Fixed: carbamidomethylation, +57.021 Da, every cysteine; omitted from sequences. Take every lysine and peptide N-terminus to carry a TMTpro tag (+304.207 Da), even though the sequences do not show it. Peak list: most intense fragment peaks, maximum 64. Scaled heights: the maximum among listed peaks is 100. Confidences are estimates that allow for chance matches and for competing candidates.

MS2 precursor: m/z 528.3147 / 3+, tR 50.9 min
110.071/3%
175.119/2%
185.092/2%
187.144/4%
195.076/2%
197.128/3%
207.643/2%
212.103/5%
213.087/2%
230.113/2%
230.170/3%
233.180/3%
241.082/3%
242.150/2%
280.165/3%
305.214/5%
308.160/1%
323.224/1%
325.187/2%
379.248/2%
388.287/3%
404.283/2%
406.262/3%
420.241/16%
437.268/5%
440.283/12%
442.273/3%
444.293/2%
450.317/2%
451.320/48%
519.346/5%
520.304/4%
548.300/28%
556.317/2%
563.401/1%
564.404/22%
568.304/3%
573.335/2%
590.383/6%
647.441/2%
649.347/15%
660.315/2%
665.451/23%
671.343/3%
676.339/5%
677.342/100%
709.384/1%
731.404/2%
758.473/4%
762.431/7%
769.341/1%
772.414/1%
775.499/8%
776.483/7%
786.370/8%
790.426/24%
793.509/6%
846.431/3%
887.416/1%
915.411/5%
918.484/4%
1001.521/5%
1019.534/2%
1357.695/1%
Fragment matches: {"y1 +K": 451.320, "y2 +L": 564.404, "y3 +T": 665.451, "y4 +Q": 793.509, "b1 +D": 420.241, "b2 +Q": 548.300, "b3 +E": 677.342, "b4 +I": 790.426, "b5 +Q": 918.484, "b6 +T": 1019.534, "y3-H2O": 647.441, "y4-H2O": 775.499, "y4-NH3": 776.483, "b3-NH3": 660.315, "b4-H2O": 772.414, "b6-H2O": 1001.521, "a2": 520.304, "a3": 649.347, "a4": 762.431, "internal QT-H2O": 212.103, "internal QT": 230.113, "internal IQ": 242.150, "whole tag": 305.214}
ID: DQEIQTLK (prob. 99%)
Chemical formula: C57[13C]14H121N13[15N]4O22 | Intensity explained: 74% | Order taken from the database: none

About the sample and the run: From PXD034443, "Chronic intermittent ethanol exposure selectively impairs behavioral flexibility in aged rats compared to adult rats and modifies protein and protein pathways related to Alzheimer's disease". Origin (species): Rattus norvegicus. The sample: material: hippocampus; time: aged (70 weeks old at start); tmt mix: ethanol gavage and water gavage rats; fraction: 21. The digesting enzyme was trypsin. The data come from Q Exactive HF.